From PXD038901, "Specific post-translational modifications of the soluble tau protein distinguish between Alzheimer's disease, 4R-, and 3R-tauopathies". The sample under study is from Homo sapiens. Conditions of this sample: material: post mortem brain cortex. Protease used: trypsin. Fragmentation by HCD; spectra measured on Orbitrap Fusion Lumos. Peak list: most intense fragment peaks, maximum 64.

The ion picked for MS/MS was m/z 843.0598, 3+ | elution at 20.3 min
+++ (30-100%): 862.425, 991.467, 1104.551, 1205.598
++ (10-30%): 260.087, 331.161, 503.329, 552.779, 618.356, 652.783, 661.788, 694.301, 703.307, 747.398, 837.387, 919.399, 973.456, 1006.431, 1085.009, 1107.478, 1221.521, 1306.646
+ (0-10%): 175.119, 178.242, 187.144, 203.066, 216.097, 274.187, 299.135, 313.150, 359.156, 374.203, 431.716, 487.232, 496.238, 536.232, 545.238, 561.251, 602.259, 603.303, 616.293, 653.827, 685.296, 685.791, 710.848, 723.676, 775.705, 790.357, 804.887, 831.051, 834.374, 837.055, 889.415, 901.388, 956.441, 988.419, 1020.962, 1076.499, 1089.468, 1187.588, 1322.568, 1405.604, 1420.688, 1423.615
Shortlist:
- SDGVKESSESTNTTIEDEDTKVR (firm, 99%)
Elemental formula: C100H167N29O47
Explained intensity: 90%
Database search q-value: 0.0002
Peak identities: 175.119 (y1), 203.066 (b2), 216.097 (internal-TN), 260.087 (b3), 274.187 (y2), 331.161 (a4), 359.156 (b4), 374.203 (y6++), 431.716 (y7++), 487.232 (y8-H2O++), 496.238 (y8++), 503.329 (y4), 545.238 (b11-H2O++), 552.779 (y9++), 602.259 (b12-H2O++), 603.303 (y10++), 616.293 (b6), 618.356 (y5), 652.783 (b13-H2O++), 653.827 (y11++), 661.788 (b13++), 703.307 (b14-H2O++), 710.848 (y12++), 747.398 (y6), 775.705 (y21+++), 790.357 (b8), 804.887 (y14++), 837.055 (precursor-H2O+++), 837.387 (precursor-NH3+++), 862.425 (y7), 901.388 (b9-H2O), 919.399 (b9), 956.441 (y17++), 973.456 (y8-H2O), 988.419 (b10-H2O), 991.467 (y8), 1006.431 (b10), 1020.962 (y18++), 1076.499 (y19-NH3++), 1085.009 (y19++), 1089.468 (b11-H2O), 1104.551 (y9), 1107.478 (b11), 1187.588 (y10-H2O), 1205.598 (y10), 1221.521 (b12), 1306.646 (y11), 1322.568 (b13), 1405.604 (b14-H2O), 1420.688 (y12), 1423.615 (b14)